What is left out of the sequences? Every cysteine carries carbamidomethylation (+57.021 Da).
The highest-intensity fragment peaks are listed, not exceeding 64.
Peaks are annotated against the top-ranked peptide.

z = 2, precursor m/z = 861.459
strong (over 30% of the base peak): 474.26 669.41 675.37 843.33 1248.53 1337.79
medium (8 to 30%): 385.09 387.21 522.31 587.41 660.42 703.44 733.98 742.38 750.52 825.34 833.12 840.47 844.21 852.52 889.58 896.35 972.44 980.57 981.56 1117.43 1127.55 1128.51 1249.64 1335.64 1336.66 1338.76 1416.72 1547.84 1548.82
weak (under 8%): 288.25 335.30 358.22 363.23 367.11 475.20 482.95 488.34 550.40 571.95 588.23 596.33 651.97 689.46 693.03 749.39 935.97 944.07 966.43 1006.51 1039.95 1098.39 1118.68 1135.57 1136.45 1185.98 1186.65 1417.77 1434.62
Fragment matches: y2+ at 288.25, y3+ at 387.21, y4+ at 474.26, y5+ at 587.41, y6+ at 750.52, y8+ at 980.57, y9+ at 1127.55, y11+ at 1337.79, y11++ at 669.41, y12++ at 733.98, b3+ at 385.09, b6+ at 742.38, b8+ at 972.44, b9+ at 1135.57, b10+ at 1248.53, b11+ at 1335.64, b12+ at 1434.62, b13+ at 1547.84, y11-H2O++ at 660.42, b3-H2O+ at 367.11, b9-H2O+ at 1117.43, b12-H2O+ at 1416.72, precursor-H2O++ at 852.52, y4+ isotope at 475.20, y5+ isotope at 588.23, y8+ isotope at 981.56, y9+ isotope at 1128.51, b10+ isotope at 1249.64, y11+ isotope at 1338.76
Top hit: [Formyl]-NLEPLFETYLSVLR
Match confidence: high
Chemical formula: C80H124N18O24
Stretches of unproven order: N1-L2, P4-L5, E7-T8

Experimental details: The proteins underwent trypsin digestion. Which instrument? LTQ Orbitrap Velos. Low-resolution MS/MS; allow 0.5 m/z on fragment masses.